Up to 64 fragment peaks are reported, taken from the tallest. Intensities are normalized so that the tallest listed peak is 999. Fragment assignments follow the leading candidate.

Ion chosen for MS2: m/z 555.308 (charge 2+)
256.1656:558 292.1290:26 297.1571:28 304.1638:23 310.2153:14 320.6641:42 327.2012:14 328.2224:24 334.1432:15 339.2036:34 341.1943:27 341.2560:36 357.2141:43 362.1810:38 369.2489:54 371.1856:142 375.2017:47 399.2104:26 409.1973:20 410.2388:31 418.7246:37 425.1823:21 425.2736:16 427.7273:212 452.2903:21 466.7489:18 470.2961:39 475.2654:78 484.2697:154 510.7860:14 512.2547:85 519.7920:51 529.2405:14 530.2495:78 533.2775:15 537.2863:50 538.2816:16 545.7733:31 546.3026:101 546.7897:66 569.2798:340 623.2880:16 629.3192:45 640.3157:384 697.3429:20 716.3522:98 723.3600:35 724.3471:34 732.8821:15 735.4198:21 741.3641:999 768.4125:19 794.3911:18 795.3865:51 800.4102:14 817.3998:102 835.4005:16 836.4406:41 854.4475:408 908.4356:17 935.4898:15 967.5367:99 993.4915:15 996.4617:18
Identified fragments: y(7) at 741.3641, b(3) at 256.1656, y(8) at 854.4475, y(6) at 640.3157, y(5) at 569.2798, y(8)++ at 427.7273, y(9)++ at 484.2697, y(7)++ at 371.1856, p-H2O++ at 546.3026, y(9) at 967.5367, y(4) at 512.2547, y(9)-H2O++ at 475.2654, p-NH3++ at 546.7897, b(4) at 369.2489, y(10)++ at 519.7920, y(3) at 375.2017, y(6)++ at 320.6641, y(8)-H2O at 836.4406, b(5) at 470.2961, y(7)-H2O++ at 362.1810, y(8)-H2O++ at 418.7246, a(4) at 341.2560, y(7)-H2O at 723.3600, y(7)-NH3 at 724.3471, internal LLT at 328.2224, y(2) at 304.1638, b(8) at 735.4198, b(5)-H2O at 452.2903, y(6)-NH3 at 623.2880, b(10) at 935.4898, y(10)-H2O++ at 510.7860, internal LLT-H2O at 310.2153
Interpretation: AALLTAGHAER (almost certain, 99%)
Mods: none
Chemical formula: C47H80N16O15
Calculated monoisotopic mass: 1108.5989 Da
Share of listed intensity explained: 81%
Backbone bonds with an ion: 10 of 10
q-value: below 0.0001
Observed mass: 1108.601 Da
Order not shown by the fragments: none

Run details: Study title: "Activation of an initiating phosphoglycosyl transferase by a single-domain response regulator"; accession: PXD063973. Sample source (organism): Myxococcus xanthus DK 1622. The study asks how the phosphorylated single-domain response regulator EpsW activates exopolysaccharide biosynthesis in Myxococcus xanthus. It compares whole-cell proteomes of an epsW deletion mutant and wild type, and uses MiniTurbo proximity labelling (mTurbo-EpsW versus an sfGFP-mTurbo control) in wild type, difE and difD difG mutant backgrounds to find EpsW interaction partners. The sample: strain: DK1622 background; material: cells. Proteolytic enzyme: trypsin. Instrument: Orbitrap Exploris 480 (fragmentation by HCD).